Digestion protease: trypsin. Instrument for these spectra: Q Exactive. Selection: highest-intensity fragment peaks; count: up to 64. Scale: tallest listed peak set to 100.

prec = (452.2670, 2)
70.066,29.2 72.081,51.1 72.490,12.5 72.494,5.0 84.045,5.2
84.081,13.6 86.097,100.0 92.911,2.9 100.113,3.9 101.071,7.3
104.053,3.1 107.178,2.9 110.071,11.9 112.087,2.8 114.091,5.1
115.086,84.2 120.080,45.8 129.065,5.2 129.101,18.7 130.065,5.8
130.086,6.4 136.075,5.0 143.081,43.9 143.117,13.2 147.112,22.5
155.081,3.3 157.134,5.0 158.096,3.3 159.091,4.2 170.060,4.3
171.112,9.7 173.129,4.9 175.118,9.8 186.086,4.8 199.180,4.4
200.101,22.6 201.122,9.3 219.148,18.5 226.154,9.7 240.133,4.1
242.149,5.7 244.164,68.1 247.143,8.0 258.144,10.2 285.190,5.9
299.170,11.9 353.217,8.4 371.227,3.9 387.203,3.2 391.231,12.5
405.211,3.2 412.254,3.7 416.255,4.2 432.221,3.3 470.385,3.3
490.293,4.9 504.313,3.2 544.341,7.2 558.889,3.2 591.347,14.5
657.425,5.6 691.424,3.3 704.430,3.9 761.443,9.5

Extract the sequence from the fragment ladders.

The neutral mass is 902.519 Da for the 2+ precursor at m/z 452.2670.

y ladder, starting at 19.018 for water plus a proton, read from the C-terminus:
y1 147.112: +128.094 = K
y2 244.164: +97.052 = P
y3 391.231: +147.067 = F
y4 504.313: +113.082 = L/I
y5 591.347: +87.034 = S
y6 704.430: +113.083 = L/I
Remaining mass between the last y ion and MH+: 199.10 = possibly A + Q

The b-ion series, read from the N-terminus, with a start of 1.007 (one proton):
b2 143.081: +142.074 = perhaps A + A
b3 200.101: +57.020 = G

What the steps support is [142.074 Da]GLSLFPK; they leave the rest open. L = Leu or Ile.

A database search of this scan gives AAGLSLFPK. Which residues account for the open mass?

142.074 Da is AA, whose residues add up to 142.074.
Whole peptide: calculated 902.523 Da, measured 902.519.

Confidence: 0.99
Marked peaks:
- imm. L/I, 86.10
- a2, 115.09
- y2, 244.16
- imm. F, 120.08
- b2, 143.08
- imm. P, 70.07
- b3, 200.10
- y1, 147.11
- y1-H2O, 129.10
- y5, 591.35
- imm. K-NH3, 84.08
- internal GL-CO, 143.12
- y3, 391.23
- internal GLS, 258.14
- y2-H2O, 226.15
- internal GL, 171.11
- internal LS, 201.12
- internal AG-CO, 101.07
- y1-NH3, 130.09
- internal AGL, 242.15
- internal AG, 129.07
- internal LS-CO, 173.13
- internal GLS-H2O, 240.13
- internal GLSL, 371.23
- y6, 704.43
- y4, 504.31